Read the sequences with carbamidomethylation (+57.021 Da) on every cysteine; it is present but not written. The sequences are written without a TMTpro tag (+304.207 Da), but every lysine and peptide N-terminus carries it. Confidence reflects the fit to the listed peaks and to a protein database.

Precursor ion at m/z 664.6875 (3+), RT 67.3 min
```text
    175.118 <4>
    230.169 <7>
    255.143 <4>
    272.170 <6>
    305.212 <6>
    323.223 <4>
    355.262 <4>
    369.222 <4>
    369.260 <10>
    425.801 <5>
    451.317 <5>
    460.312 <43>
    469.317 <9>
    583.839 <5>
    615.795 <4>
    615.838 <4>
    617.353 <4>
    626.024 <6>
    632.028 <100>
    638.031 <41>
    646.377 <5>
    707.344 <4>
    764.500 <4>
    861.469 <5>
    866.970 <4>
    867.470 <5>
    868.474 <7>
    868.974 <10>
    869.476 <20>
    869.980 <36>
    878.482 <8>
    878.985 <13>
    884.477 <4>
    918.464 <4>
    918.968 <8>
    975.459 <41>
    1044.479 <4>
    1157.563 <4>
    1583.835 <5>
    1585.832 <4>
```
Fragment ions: 175.118 -> y1 +R | 272.170 -> y2 +P | 707.344 -> y6 | 975.459 -> y9 +PGN | 369.260 -> b1^2 +K | 425.801 -> b2^2 +I | 255.143 -> y2-NH3 | 1044.479 -> y10-H3PO4 | 1157.563 -> y11-H3PO4 | 460.312 -> b3-H3PO4^2 | 632.028 -> prec-H3PO4^3 | 305.212 -> tag ion
Top candidate: KIS[Phospho]PGNYGNTPR - very high, 99%
Chemical formula: C72[13C]14H141N20[15N]4O27P
Error: -4.0 ppm
Backbone bonds with an ion: 6 of 11
Precursor neutral mass: 1991.041 Da
Order taken from the database: P4-N6, Y7-T10

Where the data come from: Digested with trypsin. The data were collected using HCD fragmentation.